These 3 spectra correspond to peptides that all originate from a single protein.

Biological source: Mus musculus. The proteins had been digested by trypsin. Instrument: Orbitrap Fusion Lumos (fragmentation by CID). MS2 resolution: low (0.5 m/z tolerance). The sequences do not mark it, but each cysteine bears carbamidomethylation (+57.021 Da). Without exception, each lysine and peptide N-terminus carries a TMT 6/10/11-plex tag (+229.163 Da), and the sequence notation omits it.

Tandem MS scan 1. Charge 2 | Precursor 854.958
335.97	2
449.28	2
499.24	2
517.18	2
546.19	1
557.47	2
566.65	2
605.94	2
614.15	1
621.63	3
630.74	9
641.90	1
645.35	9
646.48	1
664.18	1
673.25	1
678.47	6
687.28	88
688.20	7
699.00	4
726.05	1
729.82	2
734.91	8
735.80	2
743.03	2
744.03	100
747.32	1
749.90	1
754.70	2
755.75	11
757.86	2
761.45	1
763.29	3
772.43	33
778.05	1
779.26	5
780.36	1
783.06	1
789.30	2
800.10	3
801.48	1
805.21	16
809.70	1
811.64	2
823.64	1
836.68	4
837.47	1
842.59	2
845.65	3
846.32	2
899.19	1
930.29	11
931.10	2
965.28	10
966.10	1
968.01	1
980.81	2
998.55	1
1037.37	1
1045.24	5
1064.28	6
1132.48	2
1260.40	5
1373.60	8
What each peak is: 335.97 y3 +LGF | 779.26 y7 | 965.28 y8 +W | 1064.28 y9 +V | 645.35 b5 | 744.03 b6 +V | 930.29 b7 +W | 1045.24 b8 +D | 1132.48 b9 +S | 1260.40 b10 +Q | 1373.60 b11 +L | 646.48 b5 isotope | 780.36 y7 isotope | 931.10 b7 isotope | 966.10 y8 isotope
Match: GTGTVVWDSQLLGF, almost certain

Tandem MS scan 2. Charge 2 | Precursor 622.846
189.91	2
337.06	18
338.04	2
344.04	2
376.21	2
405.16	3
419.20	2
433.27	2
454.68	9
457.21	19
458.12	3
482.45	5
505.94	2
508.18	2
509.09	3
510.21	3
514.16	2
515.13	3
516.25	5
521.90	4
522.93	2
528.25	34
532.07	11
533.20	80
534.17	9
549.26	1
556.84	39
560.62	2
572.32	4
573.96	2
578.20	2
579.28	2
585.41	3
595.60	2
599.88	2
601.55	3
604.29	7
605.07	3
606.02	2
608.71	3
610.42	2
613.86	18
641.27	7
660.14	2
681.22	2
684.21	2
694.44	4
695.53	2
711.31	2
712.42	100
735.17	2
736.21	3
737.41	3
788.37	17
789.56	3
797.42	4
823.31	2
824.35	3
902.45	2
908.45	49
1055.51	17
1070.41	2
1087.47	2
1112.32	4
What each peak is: 337.06 y3 +FGN | 533.20 y5 +PV | 604.29 y6 +A | 788.37 y8 +PS | 344.04 b1 +N | 457.21 b2 +L | 641.27 b4 +PS | 712.42 b5 +A | 908.45 b7 +PV | 1055.51 b8 +F | 516.25 y5-NH3 | 694.44 b5-H2O | 613.86 precursor-H2O++ | 458.12 b2 isotope | 534.17 y5 isotope | 695.53 b5-H2O isotope | 789.56 y8 isotope
Match: NLPSAPVFGN, almost certain

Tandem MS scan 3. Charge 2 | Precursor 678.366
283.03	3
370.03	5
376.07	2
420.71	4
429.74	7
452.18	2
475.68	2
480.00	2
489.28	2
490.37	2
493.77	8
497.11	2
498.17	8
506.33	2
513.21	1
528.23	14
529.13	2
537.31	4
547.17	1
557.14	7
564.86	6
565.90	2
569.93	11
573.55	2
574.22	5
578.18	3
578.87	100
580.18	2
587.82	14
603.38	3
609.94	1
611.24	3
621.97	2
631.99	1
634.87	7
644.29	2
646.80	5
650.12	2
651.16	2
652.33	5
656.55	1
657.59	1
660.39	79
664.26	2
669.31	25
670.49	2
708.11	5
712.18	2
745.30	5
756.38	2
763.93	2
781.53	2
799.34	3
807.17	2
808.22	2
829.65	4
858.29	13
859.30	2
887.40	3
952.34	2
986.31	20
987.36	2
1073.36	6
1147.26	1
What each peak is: 283.03 y2 +TY | 370.03 y3 +S | 498.17 y4 +Q | 611.24 y5 +L | 799.34 y7 +ST | 557.14 b3 +LDV | 644.29 b4 +S | 745.30 b5 +T | 858.29 b6 +L | 986.31 b7 +Q | 1073.36 b8 +S | 480.00 y4-H2O | 669.31 precursor-H2O++ | 859.30 b6 isotope | 987.36 b7 isotope
Match: LDVSTLQSTY, almost certain

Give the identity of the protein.
Sucrase-isomaltase, intestinal (Mgam, A0A571BF69).